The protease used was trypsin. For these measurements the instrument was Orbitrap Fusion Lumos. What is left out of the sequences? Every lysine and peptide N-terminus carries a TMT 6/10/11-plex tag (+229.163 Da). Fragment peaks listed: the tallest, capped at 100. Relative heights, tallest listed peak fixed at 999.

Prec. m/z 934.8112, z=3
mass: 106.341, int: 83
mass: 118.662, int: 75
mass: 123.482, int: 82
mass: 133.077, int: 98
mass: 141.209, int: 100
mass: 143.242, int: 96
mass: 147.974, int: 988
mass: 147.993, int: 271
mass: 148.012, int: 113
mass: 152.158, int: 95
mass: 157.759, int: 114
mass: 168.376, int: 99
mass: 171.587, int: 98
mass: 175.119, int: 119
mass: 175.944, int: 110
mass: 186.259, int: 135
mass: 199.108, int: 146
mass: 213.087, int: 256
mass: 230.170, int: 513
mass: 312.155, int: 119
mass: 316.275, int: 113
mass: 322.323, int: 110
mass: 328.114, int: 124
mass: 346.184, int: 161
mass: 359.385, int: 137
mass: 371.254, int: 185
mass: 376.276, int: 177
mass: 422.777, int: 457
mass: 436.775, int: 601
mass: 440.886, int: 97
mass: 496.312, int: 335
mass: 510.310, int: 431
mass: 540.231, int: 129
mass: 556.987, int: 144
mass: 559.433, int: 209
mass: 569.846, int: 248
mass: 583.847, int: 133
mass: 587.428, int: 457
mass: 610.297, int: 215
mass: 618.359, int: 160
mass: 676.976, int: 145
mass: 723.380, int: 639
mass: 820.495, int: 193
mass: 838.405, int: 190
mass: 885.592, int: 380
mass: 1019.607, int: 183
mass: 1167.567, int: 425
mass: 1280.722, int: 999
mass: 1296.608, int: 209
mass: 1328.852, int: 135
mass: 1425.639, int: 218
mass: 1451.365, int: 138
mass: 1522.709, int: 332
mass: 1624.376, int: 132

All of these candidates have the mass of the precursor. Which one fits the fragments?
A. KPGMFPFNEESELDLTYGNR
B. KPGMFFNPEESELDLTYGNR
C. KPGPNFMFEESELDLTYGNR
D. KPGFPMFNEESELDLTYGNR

Chosen: B (KPGMFFNPEESELDLTYGNR). The b and y ion matches total 13 for A, 16 for B, 10 for C and 10 for D.

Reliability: 99%
Fragment ions: 175.119: y1 +R | 346.184: y3 +GN | 610.297: y5 +TY | 723.380: y6 +L | 838.405: y7 +D | 1167.567: y10 +SEL | 1296.608: y11 +E | 1425.639: y12 +E | 1522.709: y13 +P | 587.428: b1 +K | 371.254: b3^2 +PG | 436.775: b4^2 +M | 1019.607: b5 +F | 510.310: b5^2 | 583.847: b6^2 +F | 1280.722: b7 +N | 559.433: a1 | 540.231: int. MFFN | 230.170: cleaved tag